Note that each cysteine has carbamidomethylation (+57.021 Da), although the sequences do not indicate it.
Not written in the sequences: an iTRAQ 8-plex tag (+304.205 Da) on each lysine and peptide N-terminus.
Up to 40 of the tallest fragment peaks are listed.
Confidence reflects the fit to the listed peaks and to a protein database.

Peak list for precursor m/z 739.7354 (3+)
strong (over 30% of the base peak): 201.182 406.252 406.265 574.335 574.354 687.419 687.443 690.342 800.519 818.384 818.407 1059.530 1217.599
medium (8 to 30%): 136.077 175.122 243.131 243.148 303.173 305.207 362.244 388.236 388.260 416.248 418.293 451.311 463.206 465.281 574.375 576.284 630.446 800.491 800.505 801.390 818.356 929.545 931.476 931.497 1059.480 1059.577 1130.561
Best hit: TPAILEASAGAIQNLCAGR
Match probability: 99%
Formula: C87[13C]7H161N28[15N]O30S
Calculated mass: 2216.1890 Da
Explained intensity: 48%
Backbone bonds with an ion: 15 of 18
Order not fixed by the main ion series: P2-A3, G10-A11, A17-G18
Assigned peaks: {"1059.530": "y10", "687.443": "b4", "574.354": "b3", "818.384": "y7", "800.519": "b5", "690.342": "y6", "406.265": "b1", "1217.599": "y12", "175.122": "y1", "463.206": "y4", "931.476": "y8", "576.284": "y5", "1130.561": "y11", "929.545": "b6", "303.173": "y3", "243.131": "internal-LE"}

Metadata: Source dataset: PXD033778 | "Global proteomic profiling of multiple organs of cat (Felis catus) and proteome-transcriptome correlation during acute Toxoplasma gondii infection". The specimen is from Felis catus. The sample: time: 7 days post-infection. The peptides come from proteins digested with trypsin. The instrument in this experiment was TripleTOF 5600.